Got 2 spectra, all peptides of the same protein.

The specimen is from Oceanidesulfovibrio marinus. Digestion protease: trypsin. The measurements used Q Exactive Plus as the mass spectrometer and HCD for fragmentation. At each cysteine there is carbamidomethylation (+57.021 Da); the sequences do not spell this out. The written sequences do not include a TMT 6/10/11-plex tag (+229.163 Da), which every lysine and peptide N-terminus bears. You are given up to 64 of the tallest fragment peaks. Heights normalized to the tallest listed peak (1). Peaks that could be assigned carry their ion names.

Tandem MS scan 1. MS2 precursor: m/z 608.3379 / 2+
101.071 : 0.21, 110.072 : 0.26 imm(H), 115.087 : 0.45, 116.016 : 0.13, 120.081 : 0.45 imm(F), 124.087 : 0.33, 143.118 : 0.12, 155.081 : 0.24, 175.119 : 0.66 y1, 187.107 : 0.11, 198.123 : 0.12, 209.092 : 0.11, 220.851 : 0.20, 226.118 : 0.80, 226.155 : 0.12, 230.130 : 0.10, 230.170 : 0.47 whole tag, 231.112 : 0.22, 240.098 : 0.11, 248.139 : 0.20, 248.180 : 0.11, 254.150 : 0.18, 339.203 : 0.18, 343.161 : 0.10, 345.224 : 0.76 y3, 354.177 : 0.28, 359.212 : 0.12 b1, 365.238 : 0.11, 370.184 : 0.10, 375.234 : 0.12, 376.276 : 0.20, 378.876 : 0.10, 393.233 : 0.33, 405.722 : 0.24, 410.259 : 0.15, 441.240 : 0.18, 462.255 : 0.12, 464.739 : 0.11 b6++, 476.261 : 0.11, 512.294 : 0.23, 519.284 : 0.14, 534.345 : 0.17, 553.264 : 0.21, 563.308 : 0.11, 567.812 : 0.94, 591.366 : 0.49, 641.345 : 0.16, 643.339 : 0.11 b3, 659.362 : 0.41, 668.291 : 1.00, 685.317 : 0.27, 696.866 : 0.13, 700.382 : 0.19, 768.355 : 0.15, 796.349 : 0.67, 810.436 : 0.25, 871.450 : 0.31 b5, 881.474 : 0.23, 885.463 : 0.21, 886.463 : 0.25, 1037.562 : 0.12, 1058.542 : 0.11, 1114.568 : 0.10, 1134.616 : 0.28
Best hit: EFHIDGIR, 0.98

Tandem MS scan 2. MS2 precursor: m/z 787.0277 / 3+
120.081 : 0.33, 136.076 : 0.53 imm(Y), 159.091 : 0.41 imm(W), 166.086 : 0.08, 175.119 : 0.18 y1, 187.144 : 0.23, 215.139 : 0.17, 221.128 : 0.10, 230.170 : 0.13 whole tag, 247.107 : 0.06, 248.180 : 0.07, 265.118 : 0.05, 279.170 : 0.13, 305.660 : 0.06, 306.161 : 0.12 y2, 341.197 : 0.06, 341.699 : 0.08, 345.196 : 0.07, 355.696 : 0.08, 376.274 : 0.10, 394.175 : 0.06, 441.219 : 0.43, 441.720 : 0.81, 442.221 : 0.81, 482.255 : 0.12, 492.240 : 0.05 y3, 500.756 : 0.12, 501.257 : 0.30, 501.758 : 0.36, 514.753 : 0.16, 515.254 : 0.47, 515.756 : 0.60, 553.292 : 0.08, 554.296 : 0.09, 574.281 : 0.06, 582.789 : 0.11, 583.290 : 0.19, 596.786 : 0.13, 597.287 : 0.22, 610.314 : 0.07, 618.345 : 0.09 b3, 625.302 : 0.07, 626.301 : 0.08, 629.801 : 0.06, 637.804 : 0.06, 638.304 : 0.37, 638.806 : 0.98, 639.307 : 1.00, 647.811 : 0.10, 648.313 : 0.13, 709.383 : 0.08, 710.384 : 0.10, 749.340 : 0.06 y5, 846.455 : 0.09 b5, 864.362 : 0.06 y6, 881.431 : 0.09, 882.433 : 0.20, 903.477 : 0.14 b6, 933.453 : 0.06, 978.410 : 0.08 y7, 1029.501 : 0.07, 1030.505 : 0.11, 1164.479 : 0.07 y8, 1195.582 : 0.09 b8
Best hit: TWTLDGYEWNDEQWMR, 0.99

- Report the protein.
  1,4-alpha-glucan branching enzyme GlgB (glgB, A0A6P1ZLC7).

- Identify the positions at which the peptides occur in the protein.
  TWTLDGYEWNDEQWMR (124-139), EFHIDGIR (304-311).

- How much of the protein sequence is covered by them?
  24 of 644 amino acid residues (4%).